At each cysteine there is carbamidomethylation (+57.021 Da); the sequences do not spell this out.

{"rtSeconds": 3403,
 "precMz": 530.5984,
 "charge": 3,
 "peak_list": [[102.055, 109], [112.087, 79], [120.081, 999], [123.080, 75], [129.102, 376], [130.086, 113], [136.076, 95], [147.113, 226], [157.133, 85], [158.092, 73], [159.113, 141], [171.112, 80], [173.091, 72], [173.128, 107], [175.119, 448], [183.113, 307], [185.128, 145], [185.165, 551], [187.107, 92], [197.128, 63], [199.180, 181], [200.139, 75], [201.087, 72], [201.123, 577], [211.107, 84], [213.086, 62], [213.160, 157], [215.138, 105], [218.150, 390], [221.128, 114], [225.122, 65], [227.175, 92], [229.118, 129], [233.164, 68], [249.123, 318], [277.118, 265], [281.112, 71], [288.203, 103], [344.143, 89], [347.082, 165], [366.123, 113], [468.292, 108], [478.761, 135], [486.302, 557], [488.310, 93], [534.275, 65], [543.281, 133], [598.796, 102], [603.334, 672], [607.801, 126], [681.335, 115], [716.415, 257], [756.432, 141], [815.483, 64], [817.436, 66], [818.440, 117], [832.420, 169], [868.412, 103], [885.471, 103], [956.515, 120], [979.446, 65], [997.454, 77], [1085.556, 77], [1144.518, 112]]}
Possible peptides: {"EVFEEAEGLRPDAK": "99%"}
Elemental formula: C69H108N18O25; Precursor mass error: +0.0 ppm; Explained intensity: 38%; Species: Stylophora pistillata; Precursor neutral mass: 1588.773 Da; Order not fixed by the main ion series: E1-V2, G8-D12
Peak identities: {"147.113": "y1+", "218.150": "y2+", "756.432": "y7+", "885.471": "y8+", "956.515": "y9+", "478.761": "y9++", "1085.556": "y10+", "543.281": "y10++", "607.801": "y11++", "681.335": "y12++", "229.118": "b2+", "129.102": "y1-H2O+", "130.086": "y1-NH3+", "200.139": "y2-H2O+", "534.275": "y10-H2O++", "598.796": "y11-H2O++", "211.107": "b2-H2O+", "102.055": "a1+", "201.123": "a2+", "112.087": "imm(R-NH3)", "120.081": "imm(F)"}

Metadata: The sample is from Stylophora pistillata. The sample: material: skeleton (cleaned skeletal powder); treatment: BS3 cross-linking; extract: EDTA-insoluble skeletal organic matrix. Proteolytic enzyme: trypsin. Spectrometer: Q Exactive HF.